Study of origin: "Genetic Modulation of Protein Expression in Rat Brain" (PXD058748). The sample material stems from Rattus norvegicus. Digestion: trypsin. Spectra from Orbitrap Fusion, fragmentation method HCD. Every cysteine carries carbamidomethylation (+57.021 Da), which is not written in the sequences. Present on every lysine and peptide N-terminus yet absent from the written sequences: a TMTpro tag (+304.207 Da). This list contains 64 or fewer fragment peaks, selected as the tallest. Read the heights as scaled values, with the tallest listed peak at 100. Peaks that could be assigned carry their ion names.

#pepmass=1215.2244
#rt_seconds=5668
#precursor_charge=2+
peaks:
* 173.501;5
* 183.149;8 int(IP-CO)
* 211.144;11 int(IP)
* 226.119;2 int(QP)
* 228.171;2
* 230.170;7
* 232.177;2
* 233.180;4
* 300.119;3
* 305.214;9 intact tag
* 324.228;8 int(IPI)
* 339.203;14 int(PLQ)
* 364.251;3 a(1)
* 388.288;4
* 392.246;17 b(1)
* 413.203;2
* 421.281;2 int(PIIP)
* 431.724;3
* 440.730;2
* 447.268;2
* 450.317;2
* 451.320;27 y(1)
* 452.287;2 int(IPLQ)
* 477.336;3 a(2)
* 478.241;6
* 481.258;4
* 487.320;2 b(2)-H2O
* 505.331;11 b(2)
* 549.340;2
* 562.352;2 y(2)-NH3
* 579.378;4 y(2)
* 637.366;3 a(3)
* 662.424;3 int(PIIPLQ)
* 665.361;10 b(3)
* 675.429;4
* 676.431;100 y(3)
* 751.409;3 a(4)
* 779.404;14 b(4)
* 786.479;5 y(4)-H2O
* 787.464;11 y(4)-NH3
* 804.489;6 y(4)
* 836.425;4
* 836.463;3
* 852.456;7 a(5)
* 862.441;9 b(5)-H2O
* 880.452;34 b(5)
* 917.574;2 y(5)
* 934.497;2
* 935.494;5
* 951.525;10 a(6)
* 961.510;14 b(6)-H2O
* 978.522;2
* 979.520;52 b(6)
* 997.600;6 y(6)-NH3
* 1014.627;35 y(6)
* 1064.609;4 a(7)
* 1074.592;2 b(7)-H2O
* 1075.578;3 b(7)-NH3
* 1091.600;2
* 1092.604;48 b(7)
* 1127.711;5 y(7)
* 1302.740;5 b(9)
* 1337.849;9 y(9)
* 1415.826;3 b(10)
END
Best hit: SLCNTVIPIIPLQPQK (confidence 99%)
Formula: C98[13C]14H191N23[15N]4O29S
Calculated monoisotopic mass: 2428.4373 Da
Precursor mass error: -1.2 ppm
Bond coverage: 14 of 15
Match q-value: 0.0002
Protein match: E3 ubiquitin-protein ligase (Ubr1, D5MTG9)
Organism: Rattus norvegicus
Observed mass: 2428.434 Da
Order not fixed by the main ion series: P8-I9